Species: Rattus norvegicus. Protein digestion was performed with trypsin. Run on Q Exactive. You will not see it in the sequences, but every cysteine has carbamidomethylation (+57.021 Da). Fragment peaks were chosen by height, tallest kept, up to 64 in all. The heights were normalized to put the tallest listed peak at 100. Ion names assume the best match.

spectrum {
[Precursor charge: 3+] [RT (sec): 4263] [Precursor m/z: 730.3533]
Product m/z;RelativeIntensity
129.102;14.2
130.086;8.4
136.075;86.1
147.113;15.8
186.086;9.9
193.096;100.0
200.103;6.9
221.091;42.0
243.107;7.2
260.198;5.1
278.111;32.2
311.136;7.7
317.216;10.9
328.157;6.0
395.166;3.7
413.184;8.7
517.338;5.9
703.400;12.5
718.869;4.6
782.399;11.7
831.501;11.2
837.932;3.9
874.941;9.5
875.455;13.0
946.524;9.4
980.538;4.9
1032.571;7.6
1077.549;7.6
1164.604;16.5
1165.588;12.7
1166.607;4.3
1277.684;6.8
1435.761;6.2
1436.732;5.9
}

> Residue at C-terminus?
Residue: lysine (K).

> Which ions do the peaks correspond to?
147.113 (y1 +K), 260.198 (y2 +I), 317.216 (y3 +G), 517.338 (y5 +SL), 703.400 (y7 +GE), 831.501 (y8 +K), 946.524 (y9 +D), 1077.549 (y10 +M), 1164.604 (y11 +S), 1277.684 (y12 +L), 1435.761 (y14 +GT), 782.399 (y16++ +GA), 874.941 (y18++ +GQ), 221.091 (b2 +GY), 278.111 (b3 +G), 129.102 (y1-H2O), 130.086 (y1-NH3), 837.932 (y17-NH3++), 193.096 (a2), 186.086 (GQ internal), 136.075 (immonium Y)

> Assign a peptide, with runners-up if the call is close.
GYGYGQGAGTLSMDKGESLGIK
ID confidence: high, 99%

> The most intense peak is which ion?
The signal at m/z 193.096 is annotated a2: the first 2 residues (GY), charge 1+, minus CO.

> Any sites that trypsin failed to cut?
Number missed: 1, directly after K15.

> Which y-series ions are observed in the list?
y1, y2, y3, y5, y7, y8, y9, y10, y11, y12, y14, y16 and y18.